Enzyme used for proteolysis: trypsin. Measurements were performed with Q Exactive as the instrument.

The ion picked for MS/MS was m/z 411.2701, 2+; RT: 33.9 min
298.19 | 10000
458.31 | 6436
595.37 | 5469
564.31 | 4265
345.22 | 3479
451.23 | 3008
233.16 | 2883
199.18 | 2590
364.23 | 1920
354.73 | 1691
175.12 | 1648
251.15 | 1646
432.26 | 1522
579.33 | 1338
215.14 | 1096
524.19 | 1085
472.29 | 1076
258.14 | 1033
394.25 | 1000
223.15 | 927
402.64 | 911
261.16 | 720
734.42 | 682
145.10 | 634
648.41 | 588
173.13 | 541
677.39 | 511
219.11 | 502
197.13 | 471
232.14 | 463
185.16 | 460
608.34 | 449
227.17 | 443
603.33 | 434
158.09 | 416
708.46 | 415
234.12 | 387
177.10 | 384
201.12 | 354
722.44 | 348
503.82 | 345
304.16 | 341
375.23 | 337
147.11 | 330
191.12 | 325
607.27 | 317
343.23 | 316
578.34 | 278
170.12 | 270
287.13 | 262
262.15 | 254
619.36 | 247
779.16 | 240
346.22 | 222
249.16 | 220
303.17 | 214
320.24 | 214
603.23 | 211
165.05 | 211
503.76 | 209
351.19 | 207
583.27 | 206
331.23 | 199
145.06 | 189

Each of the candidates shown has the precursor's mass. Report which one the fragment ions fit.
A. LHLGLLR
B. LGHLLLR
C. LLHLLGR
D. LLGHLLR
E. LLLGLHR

LLHLLGR, candidate C. Totals of matched b and y ions: 6 for A, 3 for B, 9 for C, 6 for D and 6 for E.

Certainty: secure, 98%
Peak annotations: {"y5++": 298.19, "y4": 458.31, "y5": 595.37, "y3": 345.22, "a2": 199.18, "b3": 364.23, "y6++": 354.73, "y1": 175.12, "internal LH": 251.15, "internal LH-CO": 223.15, "y2": 232.14, "b2": 227.17, "y1-NH3": 158.09, "y5-NH3": 578.34, "b3-H2O": 346.22}